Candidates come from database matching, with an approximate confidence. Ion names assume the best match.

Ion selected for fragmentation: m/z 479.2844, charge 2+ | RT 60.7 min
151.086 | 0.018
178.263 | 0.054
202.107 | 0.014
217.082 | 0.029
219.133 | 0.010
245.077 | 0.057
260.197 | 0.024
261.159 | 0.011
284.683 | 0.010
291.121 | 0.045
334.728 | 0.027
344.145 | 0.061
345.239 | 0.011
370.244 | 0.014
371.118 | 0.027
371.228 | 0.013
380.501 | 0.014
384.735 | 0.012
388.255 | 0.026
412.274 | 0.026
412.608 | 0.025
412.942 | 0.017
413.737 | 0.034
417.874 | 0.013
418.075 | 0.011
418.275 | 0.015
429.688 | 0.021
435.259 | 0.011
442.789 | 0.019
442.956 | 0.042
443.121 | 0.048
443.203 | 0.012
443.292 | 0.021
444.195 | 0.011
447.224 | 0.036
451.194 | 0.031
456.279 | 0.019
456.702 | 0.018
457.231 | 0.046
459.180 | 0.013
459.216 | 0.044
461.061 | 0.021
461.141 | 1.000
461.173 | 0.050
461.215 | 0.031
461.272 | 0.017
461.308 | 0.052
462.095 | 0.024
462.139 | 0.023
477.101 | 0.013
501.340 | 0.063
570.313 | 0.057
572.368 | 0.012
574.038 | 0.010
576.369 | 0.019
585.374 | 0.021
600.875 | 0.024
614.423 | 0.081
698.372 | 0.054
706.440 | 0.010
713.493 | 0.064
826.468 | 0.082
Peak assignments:
260.20 y(2)
388.26 y(3)
501.34 y(4)
614.42 y(5)
713.49 y(6)
245.08 b(2)
344.15 b(3)
457.23 b(4)
570.31 b(5)
698.37 b(6)
826.47 b(7)
413.74 b(7)^2+
370.24 y(3)-H2O
371.23 y(3)-NH3
217.08 a(2)
Possible identities:
1. DEVLLQKL - 99%
Modifications: none | Molecular formula: C43H76N10O14 | Calculated monoisotopic mass: 956.5542 Da | Precursor mass error: -0.0 ppm | Protein: Serine/threonine-protein phosphatase 2A regulatory subunit B'' subunit gamma (PPP2R3C, Q969Q6) | Protein positions: 67-74 | Taxon: Homo sapiens | Measured neutral mass: 956.554 Da | Stretches of unproven order: D1-E2

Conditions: Sampled organism(s): Homo sapiens. Experimental condition: material: brain tumor tissue; clinical group: medulloblastoma; extract: HLA class I immunoprecipitation (W6/32). No protease was used to prepare these peptides. The measurements used Orbitrap Fusion Lumos as the mass spectrometer and CID for fragmentation.